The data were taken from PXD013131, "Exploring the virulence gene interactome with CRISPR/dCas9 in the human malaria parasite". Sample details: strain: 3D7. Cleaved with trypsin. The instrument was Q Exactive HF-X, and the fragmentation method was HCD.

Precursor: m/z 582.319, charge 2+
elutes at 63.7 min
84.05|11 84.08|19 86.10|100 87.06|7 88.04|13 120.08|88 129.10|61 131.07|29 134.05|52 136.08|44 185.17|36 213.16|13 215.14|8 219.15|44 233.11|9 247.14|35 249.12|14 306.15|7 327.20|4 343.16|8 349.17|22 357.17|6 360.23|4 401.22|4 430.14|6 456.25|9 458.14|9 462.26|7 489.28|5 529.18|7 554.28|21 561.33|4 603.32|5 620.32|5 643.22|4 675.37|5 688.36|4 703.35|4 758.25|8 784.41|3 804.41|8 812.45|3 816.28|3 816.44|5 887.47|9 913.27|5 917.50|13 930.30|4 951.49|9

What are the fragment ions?
mz,ion
349.17,y3
462.26,y4
561.33,y5
675.37,y6
804.41,y7
917.50,y8
247.14,b2
360.23,b3
489.28,b4
603.32,b5
88.04,y1-H2O
219.15,a2
185.17,int VI-CO
213.16,int VI
327.20,int NVI
343.16,int ENV
456.25,int LENV
84.05,Imm-E-H2O
84.08,Imm-K-NH3
86.10,Imm-L/I
87.06,Imm-N
120.08,Imm-F

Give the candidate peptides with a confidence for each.
#1 VFLENVIKDS, probability 99%

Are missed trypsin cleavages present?
The enzyme failed to cut after K8, giving a count of 1.

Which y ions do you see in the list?
y3, y4, y5, y6, y7 and y8.